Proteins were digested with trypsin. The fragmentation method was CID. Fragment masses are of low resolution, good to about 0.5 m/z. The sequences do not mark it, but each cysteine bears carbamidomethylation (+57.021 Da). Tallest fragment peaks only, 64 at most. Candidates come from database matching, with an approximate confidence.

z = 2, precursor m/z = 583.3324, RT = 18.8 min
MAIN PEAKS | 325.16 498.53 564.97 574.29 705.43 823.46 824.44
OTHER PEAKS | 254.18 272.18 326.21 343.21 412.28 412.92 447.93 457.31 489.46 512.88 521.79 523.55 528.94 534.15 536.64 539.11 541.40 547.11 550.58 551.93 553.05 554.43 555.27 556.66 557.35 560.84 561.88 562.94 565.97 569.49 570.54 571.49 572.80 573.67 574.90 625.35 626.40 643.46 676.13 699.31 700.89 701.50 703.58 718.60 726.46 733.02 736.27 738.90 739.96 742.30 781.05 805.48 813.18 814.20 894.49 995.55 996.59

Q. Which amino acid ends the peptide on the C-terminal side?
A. Lysine [K].

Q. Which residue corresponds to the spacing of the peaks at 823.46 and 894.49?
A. The residue matching the gap of 71.03 is alanine (A), residue mass 71.04.

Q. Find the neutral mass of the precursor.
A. 1164.650 Da, which is the difference m/z − 1.00728 multiplied by 2.

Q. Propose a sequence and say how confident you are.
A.
- AVTAPTPAPAAAK, 99%

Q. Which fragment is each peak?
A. 254.18 is b_3-H2O | 325.16 is b_4-H2O | 343.21 is b_4 | 412.28 is a_5 or y_9^2+ | 457.31 is y_5 | 498.53 is y_11^2+ | 541.40 is b_6 | 574.29 is prec-H2O^2+ | 625.35 is y_7 | 626.40 is y_7 13C | 726.46 is y_8 | 805.48 is y_9-H2O | 823.46 is y_9 | 824.44 is y_9 13C | 894.49 is y_10 | 995.55 is y_11 | 996.59 is y_11 13C